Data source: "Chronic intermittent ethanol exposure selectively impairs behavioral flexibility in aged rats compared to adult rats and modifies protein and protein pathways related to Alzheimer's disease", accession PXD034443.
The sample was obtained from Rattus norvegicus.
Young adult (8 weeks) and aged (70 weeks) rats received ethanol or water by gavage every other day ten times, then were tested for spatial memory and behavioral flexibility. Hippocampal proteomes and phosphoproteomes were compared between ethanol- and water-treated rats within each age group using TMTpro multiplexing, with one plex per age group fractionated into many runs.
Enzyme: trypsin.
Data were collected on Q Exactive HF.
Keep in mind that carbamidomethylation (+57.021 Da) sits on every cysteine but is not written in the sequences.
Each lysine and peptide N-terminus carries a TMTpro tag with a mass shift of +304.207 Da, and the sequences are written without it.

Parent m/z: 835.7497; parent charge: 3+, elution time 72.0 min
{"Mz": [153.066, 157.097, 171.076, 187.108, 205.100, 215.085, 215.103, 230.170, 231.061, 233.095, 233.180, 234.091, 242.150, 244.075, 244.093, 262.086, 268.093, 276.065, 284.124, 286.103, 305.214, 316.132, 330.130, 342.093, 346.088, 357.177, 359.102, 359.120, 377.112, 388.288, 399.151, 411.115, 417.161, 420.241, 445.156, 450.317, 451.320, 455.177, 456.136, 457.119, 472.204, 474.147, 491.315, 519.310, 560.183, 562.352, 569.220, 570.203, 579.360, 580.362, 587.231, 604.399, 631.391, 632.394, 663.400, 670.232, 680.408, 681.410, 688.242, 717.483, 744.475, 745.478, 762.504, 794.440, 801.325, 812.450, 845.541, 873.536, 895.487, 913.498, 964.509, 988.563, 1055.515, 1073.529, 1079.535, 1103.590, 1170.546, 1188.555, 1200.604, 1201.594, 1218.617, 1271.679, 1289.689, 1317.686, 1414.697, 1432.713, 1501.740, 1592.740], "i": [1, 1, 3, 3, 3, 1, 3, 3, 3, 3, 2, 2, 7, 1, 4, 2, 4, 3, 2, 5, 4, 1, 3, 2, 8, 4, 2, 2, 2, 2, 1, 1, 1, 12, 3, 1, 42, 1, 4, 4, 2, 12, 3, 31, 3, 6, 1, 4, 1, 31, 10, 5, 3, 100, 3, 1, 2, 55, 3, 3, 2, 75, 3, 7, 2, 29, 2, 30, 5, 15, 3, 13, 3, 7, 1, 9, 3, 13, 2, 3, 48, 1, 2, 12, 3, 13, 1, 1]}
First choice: DVILQDDDVDCTMTEK (prob. 0.99)
Elemental formula: C92[13C]14H175N21[15N]4O39S2
Theoretical neutral mass: 2504.2272 Da
Intensity explained: 89%
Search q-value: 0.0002
Source protein: Protein kinase C epsilon type (Prkce, P09216)
Position in protein: 442-457
Species: Rattus norvegicus
Precursor neutral mass: 2504.227 Da
Annotation: internal-DV-CO = 187.11, internal-TM-CO = 205.10, internal-TM-H2O = 215.09, internal-DV = 215.10, internal-DD = 231.06, internal-TM = 233.10, internal-CT-CO = 234.09, internal-LQ = 242.15, internal-CT-H2O = 244.08, internal-QD = 244.09, internal-CT = 262.09, internal-DC = 276.07, cleaved tag = 305.21, internal-DDV = 330.13, internal-DDD = 346.09, internal-LQD = 357.18, internal-DCT-H2O = 359.10, internal-QDD = 359.12, internal-DCT = 377.11, b1 = 420.24, internal-DDDV = 445.16, y1 = 451.32, internal-LQDD = 472.20, internal-QDDD = 474.15, a2 = 491.32, b2 = 519.31, y2-H2O = 562.35, y2 = 580.36, a3 = 604.40, b3 = 632.39, y3-H2O = 663.40, y3 = 681.41, a4 = 717.48, b4 = 745.48, y4-H2O = 794.44, y4 = 812.45, a5 = 845.54, b5 = 873.54, y5-H2O = 895.49, y5 = 913.50, b6 = 988.56, y6-H2O = 1055.52, y6 = 1073.53, b7 = 1103.59, y7-H2O = 1170.55, y7 = 1188.56, b8-H2O = 1200.60, b8-NH3 = 1201.59, b8 = 1218.62, a9 = 1289.69, b9 = 1317.69, b10-H2O = 1414.70, b10 = 1432.71, b11 = 1592.74